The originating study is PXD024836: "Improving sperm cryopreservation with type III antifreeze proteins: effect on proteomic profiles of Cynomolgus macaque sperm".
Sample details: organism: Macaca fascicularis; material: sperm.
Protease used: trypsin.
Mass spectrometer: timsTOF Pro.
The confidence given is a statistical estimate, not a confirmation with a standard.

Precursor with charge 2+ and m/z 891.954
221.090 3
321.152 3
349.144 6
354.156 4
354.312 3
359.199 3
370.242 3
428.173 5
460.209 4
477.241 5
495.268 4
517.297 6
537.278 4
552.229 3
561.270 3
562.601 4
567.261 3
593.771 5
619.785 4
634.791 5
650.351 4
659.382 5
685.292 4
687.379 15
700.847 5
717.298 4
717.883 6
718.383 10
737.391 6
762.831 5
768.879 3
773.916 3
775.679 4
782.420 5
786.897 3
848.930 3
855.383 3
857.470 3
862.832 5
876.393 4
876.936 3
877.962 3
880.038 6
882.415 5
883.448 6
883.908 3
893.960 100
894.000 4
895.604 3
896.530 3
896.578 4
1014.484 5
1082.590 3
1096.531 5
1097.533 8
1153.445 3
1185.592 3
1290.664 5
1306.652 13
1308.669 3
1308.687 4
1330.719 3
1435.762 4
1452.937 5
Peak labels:
537.278  y4+
650.351  y5+ +L
737.391  y6+ +S
1096.531  y9+ +PFD
1306.652  y11+ +PL
717.883  y12++ +K
221.090  b2+ +YG
349.144  b3+ +Q
477.241  b4+ +K
687.379  b6+ +PL
460.209  b4-NH3+
321.152  a3+
659.382  a6+
883.448  precursor-NH3++
Proposed peptide: YGQKPLPFDSLNTFR, probability 99%
Modifications: none
Chemical formula: C83H123N21O23
Calculated monoisotopic mass: 1781.9101 Da
Share of listed intensity explained: 22%
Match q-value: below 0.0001
Measured neutral mass: 1781.893 Da